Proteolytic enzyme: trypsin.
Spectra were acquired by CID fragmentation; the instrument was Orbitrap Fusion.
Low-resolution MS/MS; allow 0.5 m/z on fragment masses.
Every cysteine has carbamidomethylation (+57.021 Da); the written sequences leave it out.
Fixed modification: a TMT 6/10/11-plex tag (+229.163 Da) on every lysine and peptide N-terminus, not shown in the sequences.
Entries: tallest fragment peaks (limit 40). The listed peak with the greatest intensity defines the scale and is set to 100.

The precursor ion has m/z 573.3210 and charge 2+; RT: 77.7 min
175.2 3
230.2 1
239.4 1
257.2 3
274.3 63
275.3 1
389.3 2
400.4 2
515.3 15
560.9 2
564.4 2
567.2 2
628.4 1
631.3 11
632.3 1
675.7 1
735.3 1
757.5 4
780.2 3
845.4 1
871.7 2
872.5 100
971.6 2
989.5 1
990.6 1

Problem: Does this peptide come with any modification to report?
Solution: No modifications to list.

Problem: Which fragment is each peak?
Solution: 175.2 y1 +R, 274.3 y2 +V, 389.3 y3 +D, 631.3 y5 +LE, 515.3 b3 +AVD, 628.4 b4 +L, 757.5 b5 +E, 872.5 b6 +D, 971.6 b7 +V, 257.2 y2-NH3, 564.4 p-H2O++, 632.3 y5 isotope

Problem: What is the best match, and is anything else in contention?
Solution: AVDLEDVR
Assignment confidence: 0.99

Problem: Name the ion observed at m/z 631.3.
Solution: Ion y5 is the peak at m/z 631.3: the last 5 residues (LEDVR), charge 1+.

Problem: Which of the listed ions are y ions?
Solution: y1, y2, y3 and y5.

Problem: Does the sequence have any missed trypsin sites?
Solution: Zero.